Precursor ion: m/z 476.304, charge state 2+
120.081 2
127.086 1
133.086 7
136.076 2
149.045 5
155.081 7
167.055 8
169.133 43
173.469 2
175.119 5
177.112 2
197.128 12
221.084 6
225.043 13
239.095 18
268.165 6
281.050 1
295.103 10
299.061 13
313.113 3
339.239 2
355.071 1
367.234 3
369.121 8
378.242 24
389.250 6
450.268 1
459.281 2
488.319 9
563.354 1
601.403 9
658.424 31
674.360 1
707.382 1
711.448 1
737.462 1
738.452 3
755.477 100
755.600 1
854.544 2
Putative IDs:
1. PVPGLVTLR - 99%
Mods: none
Matched intensity: 71%
Bond coverage: 7 of 8
Protein match: Pregnancy zone protein (Pzp, Q61838)
Neutral mass: 950.593 Da
Order not fixed by the main ion series: T7-L8
Peak identities:
* 127.086 = internal-PG-CO
* 155.081 = internal-PG
* 169.133 = a2
* 175.119 = y1
* 197.128 = b2
* 268.165 = internal-PGL
* 367.234 = internal-VPGL
* 378.242 = y7²⁺
* 389.250 = y3
* 488.319 = y4
* 563.354 = b6
* 601.403 = y5
* 658.424 = y6
* 737.462 = y7-H2O
* 738.452 = y7-NH3
* 755.477 = y7
* 854.544 = y8

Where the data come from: The sample under study is from Mus musculus. Recorded for this sample: material: liver tissue; health: normal tissue. The protease used was trypsin. Instrument used: Orbitrap Fusion. Fragmentation used: HCD.